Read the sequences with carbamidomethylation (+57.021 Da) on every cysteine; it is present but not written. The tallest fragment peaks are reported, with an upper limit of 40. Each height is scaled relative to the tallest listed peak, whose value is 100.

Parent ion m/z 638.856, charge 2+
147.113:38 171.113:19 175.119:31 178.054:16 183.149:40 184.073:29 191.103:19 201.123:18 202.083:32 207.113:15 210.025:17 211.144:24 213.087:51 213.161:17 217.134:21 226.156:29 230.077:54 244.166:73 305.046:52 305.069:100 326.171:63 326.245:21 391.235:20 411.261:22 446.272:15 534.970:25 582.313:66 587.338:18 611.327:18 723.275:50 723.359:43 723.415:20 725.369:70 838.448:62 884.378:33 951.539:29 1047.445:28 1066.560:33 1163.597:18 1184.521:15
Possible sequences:
#1 LPDLINDALHR (high, 99%)
Precursor neutral mass: 1275.697 Da; Order not shown by the fragments: D7-H10
Ion assignments:
147.113 38 ?
171.113 19 ?
175.119 31 y1
178.054 16 ?
183.149 40 a2
184.073 29 ?
191.103 19 ?
201.123 18 ?
202.083 32 ?
207.113 15 ?
210.025 17 ?
211.144 24 b2
213.087 51 ?
213.161 17 ?
217.134 21 ?
226.156 29 ?
230.077 54 ?
244.166 73 ?
305.046 52 ?
305.069 100 ?
326.171 63 b3
326.245 21 ?
391.235 20 ?
411.261 22 ?
446.272 15 ?
534.970 25 ?
582.313 66 y10++
587.338 18 ?
611.327 18 y5
723.275 50 ?
723.359 43 ?
723.415 20 ?
725.369 70 y6
838.448 62 y7
884.378 33 ?
951.539 29 y8
1047.445 28 ?
1066.560 33 y9
1163.597 18 ?
1184.521 15 ?

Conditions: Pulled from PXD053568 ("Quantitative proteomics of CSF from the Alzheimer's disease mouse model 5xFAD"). The sample under study is from Mus musculus. Sample details: material: cerebrospinal fluid. Digestion: trypsin. Acquisition details: instrument Q Exactive HF, fragmentation HCD.